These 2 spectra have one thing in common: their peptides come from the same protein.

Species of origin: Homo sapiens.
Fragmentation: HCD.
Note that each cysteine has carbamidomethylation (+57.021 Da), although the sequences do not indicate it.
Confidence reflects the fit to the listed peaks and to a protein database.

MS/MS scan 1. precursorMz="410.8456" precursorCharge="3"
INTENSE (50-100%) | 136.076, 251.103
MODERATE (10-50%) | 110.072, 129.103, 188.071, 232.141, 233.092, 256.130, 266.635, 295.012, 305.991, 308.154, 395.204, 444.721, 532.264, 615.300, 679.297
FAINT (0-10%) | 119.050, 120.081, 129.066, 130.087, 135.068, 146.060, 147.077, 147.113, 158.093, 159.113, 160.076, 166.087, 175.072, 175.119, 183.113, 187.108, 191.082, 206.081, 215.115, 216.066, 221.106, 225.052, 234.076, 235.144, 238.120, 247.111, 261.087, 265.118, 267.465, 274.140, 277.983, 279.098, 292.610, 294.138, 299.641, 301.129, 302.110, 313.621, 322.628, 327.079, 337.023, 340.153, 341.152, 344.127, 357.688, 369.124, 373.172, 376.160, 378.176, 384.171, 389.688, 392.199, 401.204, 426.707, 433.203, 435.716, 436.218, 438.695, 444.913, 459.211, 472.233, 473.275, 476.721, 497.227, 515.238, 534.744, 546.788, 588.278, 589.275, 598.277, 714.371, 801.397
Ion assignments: 175.119 [y1 +R] | 232.141 [y2 +G] | 395.204 [y3 +Y] | 532.264 [y4 +H] | 266.635 [y4++] | 679.297 [y5 +M(+15.99)] | 340.153 [y5++] | 389.688 [y6++ +V] | 433.203 [y7++ +S] | 476.721 [y8++ +S] | 279.098 [b2 +DY] | 158.093 [y1-NH3] | 215.115 [y2-NH3] | 378.176 [y3-NH3] | 515.238 [y4-NH3] | 615.300 [y5-CH4SO] | 308.154 [y5-CH4SO++] | 714.371 [y6-CH4SO] | 357.688 [y6-CH4SO++] | 801.397 [y7-CH4SO] | 401.204 [y7-CH4SO++] | 444.721 [y8-CH4SO++] | 261.087 [b2-H2O] | 251.103 [a2] | 147.077 [internal-SS-CO] | 159.113 [internal-SV-CO] | 175.072 [internal-SS] | 187.108 [internal-SV] | 247.111 [internal-VM(+15.99)] | 256.130 [internal-SSV-H2O] | 274.140 [internal-SSV] | 301.129 [internal-HY] | 384.171 [internal-VM(+15.99)H] | 110.072 [H immonium] | 136.076 [Y immonium]
Candidates:
1. DYSSVM(+15.99)HYGR (0.99)

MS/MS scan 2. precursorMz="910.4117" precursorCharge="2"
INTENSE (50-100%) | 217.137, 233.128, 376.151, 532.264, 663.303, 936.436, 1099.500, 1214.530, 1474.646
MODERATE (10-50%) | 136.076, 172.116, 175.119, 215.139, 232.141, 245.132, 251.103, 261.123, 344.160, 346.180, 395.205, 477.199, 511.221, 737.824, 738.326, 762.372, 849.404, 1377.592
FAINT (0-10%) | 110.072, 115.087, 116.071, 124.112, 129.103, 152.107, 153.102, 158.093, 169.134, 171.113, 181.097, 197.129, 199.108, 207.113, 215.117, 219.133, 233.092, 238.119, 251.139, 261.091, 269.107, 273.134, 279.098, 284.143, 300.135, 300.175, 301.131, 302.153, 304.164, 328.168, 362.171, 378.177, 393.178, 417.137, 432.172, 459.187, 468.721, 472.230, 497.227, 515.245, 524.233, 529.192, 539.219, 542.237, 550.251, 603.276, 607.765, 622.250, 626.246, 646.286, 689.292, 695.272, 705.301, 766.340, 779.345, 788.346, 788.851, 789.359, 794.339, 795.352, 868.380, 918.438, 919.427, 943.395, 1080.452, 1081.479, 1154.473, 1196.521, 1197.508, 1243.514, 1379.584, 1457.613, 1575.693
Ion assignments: 175.119 [y1 +R] | 232.141 [y2 +G] | 395.205 [y3 +Y] | 532.264 [y4 +H] | 663.303 [y5 +M] | 762.372 [y6 +V] | 849.404 [y7 +S] | 936.436 [y8 +S] | 468.721 [y8++] | 1099.500 [y9 +Y] | 550.251 [y9++] | 1214.530 [y10 +D] | 607.765 [y10++] | 1377.592 [y11 +Y] | 689.292 [y11++] | 1474.646 [y12 +P] | 737.824 [y12++] | 1575.693 [y13 +T] | 788.346 [y13++] | 245.132 [b2 +ML] | 346.180 [b3 +T] | 158.093 [y1-NH3] | 215.117 [y2-NH3] | 378.177 [y3-NH3] | 1196.521 [y10-H2O] | 1197.508 [y10-NH3] | 1457.613 [y12-NH3] | 779.345 [y13-H2O++] | 328.168 [b3-H2O] | 217.137 [a2] | 171.113 [internal-TP-CO] | 181.097 [internal-TP-H2O] | 197.129 [internal-LT-H2O] | 199.108 [internal-TP] | 215.139 [internal-LT] | 233.092 [internal-YS-H2O] | 233.128 [internal-PY-CO] | 251.103 [internal-YS] | 261.123 [internal-PY] | 269.107 [internal-MH] | 273.134 [internal-HY-CO] | 279.098 [internal-YD] | 301.131 [internal-HY] | 344.160 [internal-TPY-H2O] | 362.171 [internal-TPY] | 376.151 [internal-PYD] | 432.172 [internal-MHY] | 477.199 [internal-TPYD] | 529.192 [internal-YDYS] | 626.246 [internal-PYDYS] | 110.072 [H immonium] | 136.076 [Y immonium] | 738.326 [y12++ iso1] | 788.851 [y13++ iso1] | 789.359 [y13++ iso2]
Candidates:
1. MLTPYDYSSVMHYGR (0.99)

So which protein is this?
Astacin-like metalloendopeptidase (ASTL, Q6HA08).

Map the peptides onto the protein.
MLTPYDYSSVMHYGR (226-240), DYSSVMHYGR (231-240).

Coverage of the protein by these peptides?
That is 15 of 431 residues, so 3%.